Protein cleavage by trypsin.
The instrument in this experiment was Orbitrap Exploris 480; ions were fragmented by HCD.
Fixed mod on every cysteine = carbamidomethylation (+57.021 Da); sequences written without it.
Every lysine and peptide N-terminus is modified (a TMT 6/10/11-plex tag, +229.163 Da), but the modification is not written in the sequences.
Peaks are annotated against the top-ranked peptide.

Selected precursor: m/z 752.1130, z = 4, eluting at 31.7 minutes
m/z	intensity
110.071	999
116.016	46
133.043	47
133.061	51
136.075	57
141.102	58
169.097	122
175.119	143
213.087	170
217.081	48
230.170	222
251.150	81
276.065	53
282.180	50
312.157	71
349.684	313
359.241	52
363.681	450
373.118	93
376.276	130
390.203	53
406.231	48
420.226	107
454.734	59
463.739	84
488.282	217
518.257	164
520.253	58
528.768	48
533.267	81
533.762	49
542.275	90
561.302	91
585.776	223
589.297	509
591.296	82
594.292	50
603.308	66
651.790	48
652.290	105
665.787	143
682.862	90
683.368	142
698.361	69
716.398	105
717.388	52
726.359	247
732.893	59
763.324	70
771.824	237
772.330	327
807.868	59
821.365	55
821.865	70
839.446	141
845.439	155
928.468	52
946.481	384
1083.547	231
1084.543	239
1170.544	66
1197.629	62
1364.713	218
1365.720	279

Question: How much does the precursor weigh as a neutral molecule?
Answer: Computed: 3004.423 Da. Method: (m/z − 1.00728) × 4.

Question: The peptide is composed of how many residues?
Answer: The peptide has 24 residues.

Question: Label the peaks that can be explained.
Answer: 110.071 immonium H, 133.043 immonium C(cam), 141.102 internal PA-28, 169.097 internal PA, 175.119 y1, 213.087 internal PD, 217.081 internal SE, 230.170 tag ion, 251.150 internal HL, 276.065 internal DC, 282.180 internal PAL, 312.157 internal PDV, 359.241 y3, 363.681 b4(2+), 373.118 internal DCP, 390.203 b1, 420.226 b5(2+), 454.734 b6-18(2+), 463.739 b6(2+), 488.282 y4, 518.257 b2, 533.267 y9-18(2+), 533.762 y9-17(2+), 542.275 y9(2+), 561.302 a3, 585.776 b8(2+), 589.297 b3, 603.308 y5, 665.787 b9(2+), 682.862 y12(2+), 683.368 y12(2+)+i, 698.361 a4, 716.398 y6, 726.359 b4, 763.324 b11-17(2+), 771.824 b11(2+), 772.330 b11(2+)+i, 821.365 b12(2+), 821.865 b12(2+)+i, 839.446 b5, 845.439 y7, 928.468 y8-18, 946.481 y8, 1083.547 y9, 1084.543 y9+i, 1170.544 b8, 1364.713 y12, 1365.720 y12+i

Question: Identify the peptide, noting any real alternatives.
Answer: CQAHLSEDCPDVPALHTELDEAIR
Assignment confidence: confident

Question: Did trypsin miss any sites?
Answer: No.

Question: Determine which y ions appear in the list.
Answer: y1, y3, y4, y5, y6, y7, y8, y9 and y12.

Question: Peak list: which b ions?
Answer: b1, b2, b3, b4, b5, b6, b8, b9, b11 and b12.